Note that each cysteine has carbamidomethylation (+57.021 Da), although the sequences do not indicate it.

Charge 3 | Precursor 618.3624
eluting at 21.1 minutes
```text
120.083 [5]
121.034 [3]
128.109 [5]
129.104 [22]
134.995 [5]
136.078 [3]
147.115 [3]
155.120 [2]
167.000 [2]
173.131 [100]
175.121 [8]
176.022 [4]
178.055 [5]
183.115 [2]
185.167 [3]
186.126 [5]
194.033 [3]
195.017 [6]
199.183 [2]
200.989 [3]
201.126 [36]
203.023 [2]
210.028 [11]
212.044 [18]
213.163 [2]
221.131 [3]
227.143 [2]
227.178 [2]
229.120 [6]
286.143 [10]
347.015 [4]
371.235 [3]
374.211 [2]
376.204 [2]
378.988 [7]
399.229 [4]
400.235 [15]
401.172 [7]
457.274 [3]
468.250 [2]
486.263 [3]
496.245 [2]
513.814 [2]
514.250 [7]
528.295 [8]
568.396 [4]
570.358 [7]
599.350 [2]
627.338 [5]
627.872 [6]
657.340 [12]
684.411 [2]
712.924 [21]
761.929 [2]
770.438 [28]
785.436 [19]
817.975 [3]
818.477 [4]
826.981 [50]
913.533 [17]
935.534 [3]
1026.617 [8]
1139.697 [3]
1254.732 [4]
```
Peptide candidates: {"TVIDGLDLLKKEQPGAR": 0.90}
Modifications: none | Calculated monoisotopic mass: 1852.0418 Da | Error: +12.7 ppm | Intensity explained: 73% | Order taken from the database: T1-V2, P14-A16
Assigned peaks:
  173.13 a2
  175.12 y1
  183.12 b2-18
  185.17 internal VI-28
  199.18 internal LL-28
  201.13 b2
  213.16 internal VI
  227.18 internal LL
  229.12 internal ID
  286.14 internal IDG
  399.23 internal IDGL
  400.24 y4
  401.17 internal DGLD
  457.27 y8(2+)
  468.25 b5-18
  486.26 b5
  513.81 y9(2+)
  528.30 y5
  570.36 y10(2+)
  599.35 b6
  627.87 y11(2+)
  657.34 y6
  684.41 y12(2+)
  712.92 y13(2+)
  761.93 y14-17(2+)
  770.44 y14(2+)
  785.44 y7
  817.98 y15-18(2+)
  818.48 y15-18(2+)+i
  826.98 y15(2+)
  913.53 y8
  1026.62 y9
  1139.70 y10
  1254.73 y11

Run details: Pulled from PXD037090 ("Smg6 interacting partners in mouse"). The sample under study is from Mus musculus. Sample details: material: testis lysate; treatment: immunoprecipitation with anti-SMG7. Protein cleavage by trypsin. Which instrument and fragmentation? LTQ Orbitrap Elite and HCD.